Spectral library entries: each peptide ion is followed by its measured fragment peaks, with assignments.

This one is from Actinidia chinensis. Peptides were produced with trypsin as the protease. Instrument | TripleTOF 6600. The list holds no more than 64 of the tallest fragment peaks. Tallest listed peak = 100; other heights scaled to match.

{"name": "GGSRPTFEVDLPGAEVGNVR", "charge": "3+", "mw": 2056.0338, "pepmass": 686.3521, "mz": [102.0536,120.0817,155.0826,155.1108,156.0782,166.0854,187.1074,199.1438,201.1244,226.1173,229.1173,256.1668,267.1484,327.2449,355.1609,366.1816,407.6952,445.2540,449.7441,478.7745,544.3182,604.2974,625.2085,628.8218,673.3650,680.3438,703.3536,744.4048,801.4214,832.4004,898.4772,905.4908,911.9547,956.5427,957.5139,1006.5212,1046.4904,1059.5756,1060.5112,1077.5610,1112.6364,1126.5977,1127.5664,1127.6232,1132.5360,1132.5881,1159.5687,1159.5792,1239.6554,1473.7305], "intensity": [3,10,4,3,3,3,3,5,9,3,3,10,8,10,4,9,4,21,60,4,8,4,4,4,13,4,4,12,22,19,100,27,4,87,4,5,83,3,4,6,8,8,1,1,1,1,8,66,4,1], "annotation": ["","F immonium","int(PG)","","","","","","int(EV-CO)","int(PGA)","int(EV)","","","","int(PGAE)","","b8-H2O 2+","y4","y9 2+","","y5","","","b12 2+","y6","parent-H2O 3+","b7","y7","y8","b8","y9","","","","","","b10","","","","","y11","","","","","","b11","",""]}
Conf.: 0.99

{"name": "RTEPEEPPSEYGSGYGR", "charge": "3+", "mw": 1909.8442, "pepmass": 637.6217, "mz": [136.0757,282.1442,356.1460,371.6728,387.1984,393.1775,395.2066,411.1900,452.2278,453.2177,484.2565,539.2584,574.2561,596.2805,613.2941,631.6230,658.2983,714.3422,724.3290,742.3397,759.3434,759.3458,839.3904,839.3975,888.3871,957.4121,975.4205,1005.4609,1023.4811,1054.4626,1072.4714,1134.5072,1134.5143,1151.5129,1152.5198,1169.5262,1169.5298,1372.6128], "intensity": [5,2,2,2,6,4,2,5,6,1,1,7,1,37,15,4,2,4,3,100,2,18,5,2,6,1,10,1,3,3,22,3,2,9,18,71,5,1], "annotation": ["Y immonium","int(PPS)","int(EPE)","b6 2+","b3","","y3","b7-H2O 2+","y4","","b4","y5","int(PPSEY)","y6","b5","parent-H2O 3+","b11 2+","a6","b6-H2O","b6","y7","","b7","","y8","y9-H2O","y9","b9-H2O","b9","y10-H2O","y10","b10-H2O","","y11-H2O","b10","y11","","b12"]}
Conf.: 0.99

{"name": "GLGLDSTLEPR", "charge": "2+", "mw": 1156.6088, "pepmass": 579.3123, "mz": [103.0379,134.0917,136.0769,143.1181,171.1124,175.1208,207.1193,228.1378,265.1677,272.1696,286.1429,313.2195,341.2120,401.2090,404.1840,410.2303,428.2585,461.2495,474.2613,490.2597,561.3082,562.3138,570.3055,589.3260,615.3450,688.3972,702.3813,725.7487,762.3936,776.3882,785.3555,817.4039,868.4396,885.4058,886.4498,930.4726,937.4175,949.4445,969.4606,987.5081,999.4965,1009.4363,1009.4944,1048.5216,1102.5677,1157.4911,1182.3435,1252.4915,1272.1479,1274.5800,1290.6093,1294.4287,1301.6840,1338.4855,1406.4142,1415.6835,1496.3915,1565.4998], "intensity": [12,12,20,64,28,12,12,28,12,36,24,20,16,12,12,12,16,12,12,36,12,100,12,28,36,28,24,12,16,32,12,76,12,16,12,17,8,24,8,56,12,4,4,8,8,24,3,3,3,3,4,3,3,3,3,3,4,40], "annotation": ["","","","a2","b2","y1","","b3","","y2","","","b4","y3","","","","","","","","","parent-H2O 2+","","y5","","y6","","","","","y7","b9-H2O","","b9","y8","","","","y9","","","","","","","","","","","","","","","","","",""]}
Conf.: 0.99